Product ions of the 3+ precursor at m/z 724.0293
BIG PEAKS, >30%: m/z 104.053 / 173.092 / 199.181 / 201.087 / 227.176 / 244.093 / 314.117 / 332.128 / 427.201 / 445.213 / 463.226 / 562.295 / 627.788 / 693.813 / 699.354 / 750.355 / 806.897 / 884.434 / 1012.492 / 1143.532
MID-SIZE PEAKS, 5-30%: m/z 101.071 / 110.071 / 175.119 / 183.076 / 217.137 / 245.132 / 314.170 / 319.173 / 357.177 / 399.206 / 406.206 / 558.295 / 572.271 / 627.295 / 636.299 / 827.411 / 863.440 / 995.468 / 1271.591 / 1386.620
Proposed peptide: EAMLLLLDQMQGQHVGSGSR
Est. probability: 99%
Not ruled out: n/a
Chemical formula: C90H152N28O30S2
Calculated monoisotopic mass: 2169.0671 Da
Matched intensity: 97%
Bonds covered: 17 of 19
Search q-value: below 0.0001
Measured neutral mass: 2169.066 Da
Stretches of unproven order: E1-A2, G18-S19
Ions assigned:
| m/z | ion |
|---|---|
| 463.226 | y5 |
| 201.087 | b2 |
| 884.434 | y9 |
| 332.128 | b3 |
| 1012.492 | y10 |
| 699.354 | y7 |
| 693.813 | y13^2 |
| 750.355 | y14^2 |
| 227.176 | int(LL) |
| 627.788 | y12-17^2 |
| 104.053 | imm M |
| 806.897 | y15^2 |
| 562.295 | y6 |
| 199.181 | int(LL-28) |
| 1143.532 | y11 |
| 173.092 | a2 |
| 314.117 | b3-18 |
| 427.201 | b4-18 |
| 244.093 | int(DQ) |
| 445.213 | b4 |
| 1386.620 | y13 |
| 357.177 | int(LDQ) |
| 217.137 | int(ML-28) |
| 863.440 | y16^2 |
| 183.076 | b2-18 |
| 572.271 | y11^2 |
| 245.132 | int(ML) |
| 101.071 | imm Q |
| 636.299 | y12^2 |
| 827.411 | y8 |
| 627.295 | y12-18^2 |
| 319.173 | y3 |
| 175.119 | y1 |
| 558.295 | b5 |
| 110.071 | imm H |
| 1271.591 | y12 |
| 995.468 | y10-17 |
| 406.206 | y4 |

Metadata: Proteins were cut into peptides with trypsin. Fragmentation type: HCD.